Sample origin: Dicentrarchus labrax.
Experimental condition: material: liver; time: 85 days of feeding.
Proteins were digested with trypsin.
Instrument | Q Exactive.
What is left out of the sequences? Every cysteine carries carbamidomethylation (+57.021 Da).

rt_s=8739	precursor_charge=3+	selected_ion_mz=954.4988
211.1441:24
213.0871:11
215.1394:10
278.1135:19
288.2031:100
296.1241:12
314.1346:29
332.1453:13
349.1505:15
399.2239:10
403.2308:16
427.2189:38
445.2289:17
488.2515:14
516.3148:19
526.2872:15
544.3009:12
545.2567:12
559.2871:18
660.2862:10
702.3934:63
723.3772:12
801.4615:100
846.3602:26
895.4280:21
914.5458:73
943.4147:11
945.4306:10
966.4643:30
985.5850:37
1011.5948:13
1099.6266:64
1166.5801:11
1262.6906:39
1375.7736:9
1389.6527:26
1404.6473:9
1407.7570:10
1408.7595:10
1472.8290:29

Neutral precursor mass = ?
Neutral mass = 3 × (m/z − 1.00728) = 2860.475 Da.

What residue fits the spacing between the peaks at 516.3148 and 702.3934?
The match is tryptophan (W): gap 186.0786, residue mass 186.0793.

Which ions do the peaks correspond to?
- y2 +LR, 288.2031
- y3 +D, 403.2308
- y4 +L, 516.3148
- y5 +W, 702.3934
- y6 +V, 801.4615
- y7 +I, 914.5458
- y8 +A, 985.5850
- y9 +N, 1099.6266
- y10 +Y, 1262.6906
- y11 +L, 1375.7736
- y12 +P, 1472.8290
- b3 +ETT, 332.1453
- b4 +L, 445.2289
- b5 +V, 544.3009
- b12, 1389.6527
- b2-H2O, 213.0871
- b3-H2O, 314.1346
- b4-H2O, 427.2189
- b5-H2O, 526.2872
- int PL, 211.1441
- int TL, 215.1394
- int YN, 278.1135
- int YNA, 349.1505
- int PLYN, 488.2515
- int PLYNA, 559.2871

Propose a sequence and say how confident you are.
ETTLVWDKETGEPLYNAIVWLDLR [0.99]

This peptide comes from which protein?
glycerol kinase (gk, A0A8P4K7H3), residues 100 to 123; the same sequence is also encoded elsewhere (other genes: 1).

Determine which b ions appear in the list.
b3, b4, b5 and b12.

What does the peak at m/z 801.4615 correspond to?
m/z 801.4615 is y6: the last 6 residues (VWLDLR), charge 1+.